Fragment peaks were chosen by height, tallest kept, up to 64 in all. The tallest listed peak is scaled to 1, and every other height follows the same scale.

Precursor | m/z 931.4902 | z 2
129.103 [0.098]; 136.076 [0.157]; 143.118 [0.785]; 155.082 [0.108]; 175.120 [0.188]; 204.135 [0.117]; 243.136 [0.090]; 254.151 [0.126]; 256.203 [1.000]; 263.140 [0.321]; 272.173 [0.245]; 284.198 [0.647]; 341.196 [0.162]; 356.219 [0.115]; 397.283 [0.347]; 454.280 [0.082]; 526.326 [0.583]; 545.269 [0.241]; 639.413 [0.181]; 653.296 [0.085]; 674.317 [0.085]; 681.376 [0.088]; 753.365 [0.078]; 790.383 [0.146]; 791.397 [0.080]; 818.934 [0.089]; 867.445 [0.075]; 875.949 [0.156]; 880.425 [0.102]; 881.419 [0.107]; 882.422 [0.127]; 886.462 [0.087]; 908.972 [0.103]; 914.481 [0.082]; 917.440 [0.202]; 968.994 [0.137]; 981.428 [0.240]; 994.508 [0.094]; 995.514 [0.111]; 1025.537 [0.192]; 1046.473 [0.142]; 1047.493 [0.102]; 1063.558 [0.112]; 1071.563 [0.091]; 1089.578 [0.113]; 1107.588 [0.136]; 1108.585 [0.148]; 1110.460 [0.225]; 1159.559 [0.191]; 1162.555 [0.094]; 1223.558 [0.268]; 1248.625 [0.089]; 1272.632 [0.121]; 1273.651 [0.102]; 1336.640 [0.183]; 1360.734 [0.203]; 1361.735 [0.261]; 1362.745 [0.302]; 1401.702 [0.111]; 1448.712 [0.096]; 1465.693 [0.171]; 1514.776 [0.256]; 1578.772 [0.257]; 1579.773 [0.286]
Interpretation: (+57.02)-IILEIIEGM(+15.99)C(+57.02)YLHGK (70%); else another sequence or form (30%)
Neutral mass: 1860.966 Da
Annotation:
129.103 y1-H2O
136.076 imm. Y
143.118 a1
204.135 y2
243.136 internal LE
256.203 a2
284.198 b2
341.196 y3
356.219 internal ILE
397.283 b3
454.280 y4
526.326 b4
639.413 b5
917.440 y8-CH4SO
981.428 y8
1046.473 y9-CH4SO
1110.460 y9
1159.559 y10-CH4SO
1223.558 y10
1336.640 y11
1465.693 y12
1514.776 y13-CH4SO
1578.772 y13
1579.773 y13 13C

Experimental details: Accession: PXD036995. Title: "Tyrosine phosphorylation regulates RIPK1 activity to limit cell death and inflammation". The sample originates from Homo sapiens. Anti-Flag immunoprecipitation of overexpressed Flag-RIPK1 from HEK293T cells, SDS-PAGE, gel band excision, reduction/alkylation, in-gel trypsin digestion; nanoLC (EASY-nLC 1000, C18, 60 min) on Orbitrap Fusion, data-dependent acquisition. Recorded for this sample: strain: HEK293T; material: cells; genotype: overexpression of Flag-tagged human RIPK1; treatment: anti-Flag pull-down of Flag-RIPK1; extract: anti-Flag immunoprecipitate, in-gel tryptic digest. Protein digestion was performed with trypsin. Mass spectrometer: Orbitrap Fusion. Fragmentation method: HCD.